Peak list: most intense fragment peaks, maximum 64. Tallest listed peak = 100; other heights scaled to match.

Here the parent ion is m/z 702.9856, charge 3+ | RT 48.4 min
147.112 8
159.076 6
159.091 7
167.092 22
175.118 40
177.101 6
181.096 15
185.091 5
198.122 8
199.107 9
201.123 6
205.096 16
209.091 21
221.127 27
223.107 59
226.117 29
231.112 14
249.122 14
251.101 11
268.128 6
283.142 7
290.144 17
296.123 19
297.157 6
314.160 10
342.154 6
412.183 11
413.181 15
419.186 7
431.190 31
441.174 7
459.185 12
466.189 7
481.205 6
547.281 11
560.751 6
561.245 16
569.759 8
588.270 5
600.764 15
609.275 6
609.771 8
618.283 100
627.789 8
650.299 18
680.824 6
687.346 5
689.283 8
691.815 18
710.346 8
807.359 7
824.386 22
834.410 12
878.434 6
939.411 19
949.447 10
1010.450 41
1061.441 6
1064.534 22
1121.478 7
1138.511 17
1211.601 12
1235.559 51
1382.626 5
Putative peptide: EPSYFTFPQADNYKEDR [99%]
Calculated monoisotopic mass: 2105.9330 Da
Mass error: +0.9 ppm
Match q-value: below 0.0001
Measured neutral mass: 2105.935 Da
Fragment annotation:
y10++	618.283
int. SY-CO	223.107
y10	1235.559
y8	1010.450
y1	175.118
int. PQ	226.117
int. FT-CO	221.127
y6	824.386
b2-H2O	209.091
y7	939.411
b3-H2O	296.123
y11++	691.815
y2	290.144
y9	1138.511
y9-NH3++	561.245
int. FT-H2O	231.112
int. FT	249.122
b4-H2O	459.185
int. SY	251.101
y4	547.281
int. YFT	412.183
a2	199.107
y9++	569.759
y10-NH3++	609.771
int. PQADNY	689.283
int. PQ-CO	198.122
y5	710.346
y3	419.186
y9-NH3	1121.478
y6-NH3	807.359
y9-H2O++	560.751
int. PQA	297.157
y10-H2O++	609.275
y11	1382.626
int. PS	185.091

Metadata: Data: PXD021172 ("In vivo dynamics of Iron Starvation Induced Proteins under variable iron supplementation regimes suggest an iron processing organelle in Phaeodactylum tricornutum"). The sample material stems from Phaeodactylum tricornutum. Cells grown in Mf medium, then 3 days iron-deficient ± 1 µM Ga(III)-DFCH; sonication with digitonin, acetone precipitation, trypsin digestion, ZipTip desalting; nanoLC C18 50 cm, 2 h gradient, Q Exactive Plus, HCD Top20 DDA. Sample conditions: material: cells. Digestion protease: trypsin. Tandem mass spectra were obtained on Q Exactive Plus.